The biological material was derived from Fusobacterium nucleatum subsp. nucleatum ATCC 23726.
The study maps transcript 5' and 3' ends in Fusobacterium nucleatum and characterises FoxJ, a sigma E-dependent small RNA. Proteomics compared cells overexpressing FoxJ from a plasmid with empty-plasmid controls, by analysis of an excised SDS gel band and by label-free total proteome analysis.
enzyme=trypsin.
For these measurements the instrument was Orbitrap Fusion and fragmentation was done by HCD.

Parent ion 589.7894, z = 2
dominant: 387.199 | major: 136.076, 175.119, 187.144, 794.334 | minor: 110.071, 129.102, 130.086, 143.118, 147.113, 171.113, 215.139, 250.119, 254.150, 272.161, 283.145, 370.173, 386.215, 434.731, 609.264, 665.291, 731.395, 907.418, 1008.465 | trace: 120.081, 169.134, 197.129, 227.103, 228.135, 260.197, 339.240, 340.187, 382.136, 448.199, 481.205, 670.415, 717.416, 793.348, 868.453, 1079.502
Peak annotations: 136.08 [imm. Y], 143.12 [a2], 171.11 [b2], 175.12 [y1], 187.14 [int. TI-28], 197.13 [int. TI-18], 215.14 [int. TI], 254.15 [b3-18], 272.16 [b3], 370.17 [y3-17], 387.20 [y3], 665.29 [y5], 794.33 [y6], 907.42 [y7], 1008.47 [y8], 1079.50 [y9]
Sequence: VATIEYDPN[Deamidated]R, 0.95
Modified residues: deamidation on N9
Calculated mass: 1177.5615 Da
Mass error: +2.3 ppm
Matched intensity: 60%
Bonds covered: 7 of 9
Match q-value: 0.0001
Observed mass: 1177.564 Da
Order taken from the database: Y6-D7, P8-N9